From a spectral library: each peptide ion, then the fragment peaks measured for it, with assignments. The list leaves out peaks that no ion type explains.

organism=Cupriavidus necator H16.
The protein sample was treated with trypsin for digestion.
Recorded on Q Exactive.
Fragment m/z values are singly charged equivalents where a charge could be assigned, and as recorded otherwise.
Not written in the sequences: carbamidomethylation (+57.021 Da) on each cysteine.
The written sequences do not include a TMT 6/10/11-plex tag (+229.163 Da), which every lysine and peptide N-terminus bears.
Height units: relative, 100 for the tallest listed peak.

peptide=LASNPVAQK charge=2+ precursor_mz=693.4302
mass=230.1712;height=100 <cleaved tag>
mass=315.2607;height=13 <a1>
mass=343.2555;height=28 <b1>
mass=376.2769;height=31 <y1>
mass=386.2983;height=4 <a2>
mass=414.2925;height=18 <b2>
mass=473.3324;height=6 <a3>
mass=487.3061;height=5 <y2-NH3>
mass=501.3247;height=13 <b3>
mass=504.3360;height=12 <y2>
mass=575.3731;height=20 <y3>
mass=587.3748;height=7 <a4>
mass=615.3690;height=33 <b4>
mass=684.4319;height=4 <precursor-H2O 2+>
mass=712.4236;height=3 <b5>
mass=771.4946;height=29 <y5>
mass=811.4883;height=12 <b6>
mass=882.5239;height=8 <b7>
mass=885.5362;height=5 <y6>
mass=972.5719;height=8 <y7>
mass=1010.5840;height=5 <b8>
mass=1043.6060;height=12 <y8>
Conf.: 99%

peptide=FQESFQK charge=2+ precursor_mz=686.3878
mass=101.0720;height=5 <imm(Q)>
mass=102.0560;height=4 <imm(E)>
mass=120.0817;height=13 <imm(F)>
mass=230.1716;height=100 <cleaved tag>
mass=349.2453;height=9 <a1>
mass=376.2774;height=37 <y1>
mass=377.2407;height=14 <b1>
mass=504.3367;height=7 <y2>
mass=505.2970;height=8 <b2>
mass=606.3465;height=5 <a3>
mass=634.3411;height=10 <b3>
mass=651.4050;height=5 <y3>
mass=677.8770;height=4 <precursor-NH3 2+>
mass=721.3719;height=7 <b4>
mass=738.4372;height=10 <y4>
mass=867.4775;height=5 <y5>
mass=995.5387;height=5 <y6>
mass=996.4946;height=6 <b6>
Conf.: 99%